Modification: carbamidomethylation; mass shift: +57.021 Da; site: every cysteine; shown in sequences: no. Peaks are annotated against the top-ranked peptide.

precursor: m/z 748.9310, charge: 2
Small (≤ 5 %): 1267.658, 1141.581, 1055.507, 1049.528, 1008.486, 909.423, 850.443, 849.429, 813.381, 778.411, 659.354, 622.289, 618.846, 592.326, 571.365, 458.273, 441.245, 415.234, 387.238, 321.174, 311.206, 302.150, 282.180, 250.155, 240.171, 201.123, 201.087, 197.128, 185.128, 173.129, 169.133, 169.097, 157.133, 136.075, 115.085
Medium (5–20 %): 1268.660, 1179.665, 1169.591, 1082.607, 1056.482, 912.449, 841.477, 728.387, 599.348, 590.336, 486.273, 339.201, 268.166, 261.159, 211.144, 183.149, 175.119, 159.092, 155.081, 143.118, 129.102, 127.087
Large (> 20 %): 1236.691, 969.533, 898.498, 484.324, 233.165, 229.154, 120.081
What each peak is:
mz,ion
175.119,y1
484.324,y4
728.387,y6
841.477,y7
969.533,y9
1082.607,y10
1179.665,y11
590.336,y11^2
1236.691,y12
618.846,y12^2
261.159,b2
415.234,b4
599.348,b6
898.498,b9
441.245,y8-NH3^2
233.165,a2
387.238,a4
127.087,internal GP-CO
155.081,internal GP
157.133,internal LA-CO
183.149,internal PL-CO
185.128,internal LA
211.144,internal PL
268.166,internal GPL
282.180,internal PLA
302.150,internal FGP
339.201,internal GPLA
120.081,F immonium
Rank 1: IFGPLAGLEDPLVR
Certainty: 99%
Modifications: none
Monoisotopic mass: 1495.8399 Da
Mass error: +5.1 ppm
Share of listed intensity explained: 70%
Bonds covered: 10 of 13
Measured neutral mass: 1495.847 Da
Order not shown by the fragments: I1-F2, P11-V13

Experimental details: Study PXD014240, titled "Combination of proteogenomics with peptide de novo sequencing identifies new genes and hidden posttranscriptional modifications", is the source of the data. Sample: Sordaria macrospora. Experimental condition: strain: R19027 (wild type); genotype: wild type; genome: PRJNA391581; material: mycelium; time: 7 days; medium: BMM liquid medium; method: trypsin digestion, pH 8. Digestion protease: trypsin.